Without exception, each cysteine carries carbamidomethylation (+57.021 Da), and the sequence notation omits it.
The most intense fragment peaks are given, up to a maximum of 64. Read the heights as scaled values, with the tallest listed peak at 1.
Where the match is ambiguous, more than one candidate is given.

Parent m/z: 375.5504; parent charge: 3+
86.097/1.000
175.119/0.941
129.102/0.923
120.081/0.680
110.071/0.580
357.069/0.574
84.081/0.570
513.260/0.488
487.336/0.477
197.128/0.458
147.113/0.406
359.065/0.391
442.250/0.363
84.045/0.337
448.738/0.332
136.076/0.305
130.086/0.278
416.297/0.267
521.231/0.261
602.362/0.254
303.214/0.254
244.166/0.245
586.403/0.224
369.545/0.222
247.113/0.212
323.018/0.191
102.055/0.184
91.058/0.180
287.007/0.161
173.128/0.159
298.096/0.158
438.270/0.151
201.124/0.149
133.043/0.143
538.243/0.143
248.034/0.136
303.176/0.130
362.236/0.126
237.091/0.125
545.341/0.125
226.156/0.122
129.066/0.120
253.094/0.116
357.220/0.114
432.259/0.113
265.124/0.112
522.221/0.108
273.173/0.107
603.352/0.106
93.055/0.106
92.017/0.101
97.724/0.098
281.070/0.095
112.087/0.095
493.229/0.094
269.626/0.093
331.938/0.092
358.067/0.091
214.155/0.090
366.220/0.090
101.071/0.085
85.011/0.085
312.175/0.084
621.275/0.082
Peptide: QICHVALKR (prob. 99%)
Formula: C48H85N17O12S
Theoretical neutral mass: 1123.6284 Da
Precursor error: +0.8 ppm
Explained intensity: 39%
Bonds covered: 7 of 8
Order taken from the database: Q1-I2
What each peak is:
* 175.119 = y1
* 303.214 = y2
* 416.297 = y3
* 487.336 = y4
* 586.403 = y5
* 362.236 = y6 2+
* 442.250 = y7 2+
* 521.231 = b4-H2O
* 621.275 = b5-NH3
* 101.071 = a1
* 214.155 = a2
* 369.545 = prec-H2O 3+
* 84.045 = immonium Q-NH3
* 84.081 = immonium K-NH3
* 86.097 = immonium L/I
* 110.071 = immonium H
* 112.087 = immonium R-NH3
* 133.043 = immonium C(cam)

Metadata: The biological source of the sample is Arabidopsis thaliana.